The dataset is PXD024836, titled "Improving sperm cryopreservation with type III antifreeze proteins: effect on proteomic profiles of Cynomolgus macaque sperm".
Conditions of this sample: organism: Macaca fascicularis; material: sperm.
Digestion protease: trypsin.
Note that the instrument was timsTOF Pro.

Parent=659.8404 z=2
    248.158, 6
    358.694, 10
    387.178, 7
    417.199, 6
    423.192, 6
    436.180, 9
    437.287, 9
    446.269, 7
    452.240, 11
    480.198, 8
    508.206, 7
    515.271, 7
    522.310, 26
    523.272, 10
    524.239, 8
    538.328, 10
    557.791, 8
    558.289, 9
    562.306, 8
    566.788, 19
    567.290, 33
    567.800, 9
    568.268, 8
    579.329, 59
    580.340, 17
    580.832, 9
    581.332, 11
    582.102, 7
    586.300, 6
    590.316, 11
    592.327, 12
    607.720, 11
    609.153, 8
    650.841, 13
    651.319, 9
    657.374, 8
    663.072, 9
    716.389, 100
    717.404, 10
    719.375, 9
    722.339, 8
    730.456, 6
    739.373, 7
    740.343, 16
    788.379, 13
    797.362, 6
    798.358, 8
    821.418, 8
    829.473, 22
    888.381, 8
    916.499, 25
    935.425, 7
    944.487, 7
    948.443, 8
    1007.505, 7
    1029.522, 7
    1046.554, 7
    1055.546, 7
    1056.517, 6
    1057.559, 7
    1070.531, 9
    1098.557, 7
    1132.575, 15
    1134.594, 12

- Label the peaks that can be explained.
  522.310 y4, 579.329 y5, 716.389 y6, 358.694 y6++, 829.473 y7, 916.499 y8, 523.272 y9++, 1132.575 y10, 566.788 y10++, 740.343 b7, 797.362 b8, 1007.505 b10, 562.306 y5-NH3, 557.791 y10-H2O++, 558.289 y10-NH3++, 722.339 b7-H2O, 650.841 prec-H2O++, 651.319 prec-NH3++

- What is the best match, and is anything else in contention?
  * SVSESIHGPLHR 0.99